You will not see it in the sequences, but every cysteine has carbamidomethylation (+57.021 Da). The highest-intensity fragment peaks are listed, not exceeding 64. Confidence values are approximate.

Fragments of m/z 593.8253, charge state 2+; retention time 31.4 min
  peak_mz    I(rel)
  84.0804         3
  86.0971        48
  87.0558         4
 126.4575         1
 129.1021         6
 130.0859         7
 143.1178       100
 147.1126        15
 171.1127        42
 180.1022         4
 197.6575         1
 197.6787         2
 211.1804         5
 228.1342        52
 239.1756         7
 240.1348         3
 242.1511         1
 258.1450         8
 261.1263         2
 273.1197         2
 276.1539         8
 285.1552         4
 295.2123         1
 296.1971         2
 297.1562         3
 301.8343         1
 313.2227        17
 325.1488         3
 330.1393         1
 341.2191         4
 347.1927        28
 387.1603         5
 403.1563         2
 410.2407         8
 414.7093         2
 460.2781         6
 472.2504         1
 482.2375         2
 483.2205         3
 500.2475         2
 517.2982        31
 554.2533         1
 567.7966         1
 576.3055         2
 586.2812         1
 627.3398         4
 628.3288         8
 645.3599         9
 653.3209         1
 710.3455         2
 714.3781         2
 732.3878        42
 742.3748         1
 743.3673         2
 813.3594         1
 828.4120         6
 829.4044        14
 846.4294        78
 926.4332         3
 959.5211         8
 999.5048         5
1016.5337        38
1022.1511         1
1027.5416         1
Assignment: GLGLNSQGIAEK
Assignment confidence: 0.99
Calculated monoisotopic mass: 1185.6354 Da | Precursor mass error: +0.6 ppm | Backbone bonds with an ion: 10 of 11 | Protein: RuvB-like helicase (SMACR_12785, A0A8S8ZS99) | Taxon: Sordaria macrospora | Order not fixed by the main ion series: G1-L2
Matched peaks:
m/z 147.1126: y1+
m/z 276.1539: y2+
m/z 347.1927: y3+
m/z 460.2781: y4+
m/z 517.2982: y5+
m/z 645.3599: y6+
m/z 732.3878: y7+
m/z 846.4294: y8+
m/z 959.5211: y9+
m/z 1016.5337: y10+
m/z 171.1127: b2+
m/z 228.1342: b3+
m/z 341.2191: b4+
m/z 129.1021: y1-H2O+
m/z 130.0859: y1-NH3+
m/z 258.1450: y2-H2O+
m/z 627.3398: y6-H2O+
m/z 628.3288: y6-NH3+
m/z 714.3781: y7-H2O+
m/z 828.4120: y8-H2O+
m/z 829.4044: y8-NH3+
m/z 414.7093: y8-H2O++
m/z 999.5048: y10-NH3+
m/z 653.3209: b7-NH3+
m/z 710.3455: b8-NH3+
m/z 143.1178: a2+
m/z 313.2227: a4+
m/z 242.1511: int(GIA)
m/z 273.1197: int(SQG)
m/z 285.1552: int(GLN)
m/z 330.1393: int(NSQ)
m/z 387.1603: int(NSQG)
m/z 84.0804: K-NH3 immonium
m/z 86.0971: L/I immonium
m/z 87.0558: N immonium

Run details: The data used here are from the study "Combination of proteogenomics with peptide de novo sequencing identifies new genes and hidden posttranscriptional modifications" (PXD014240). The sample comes from Sordaria macrospora. Sample details: strain: R19027 (wild type); genotype: wild type; genome: PRJNA391581; material: mycelium; time: 7 days; medium: BMM liquid medium; method: trypsin digestion, pH 8. The proteins underwent trypsin digestion.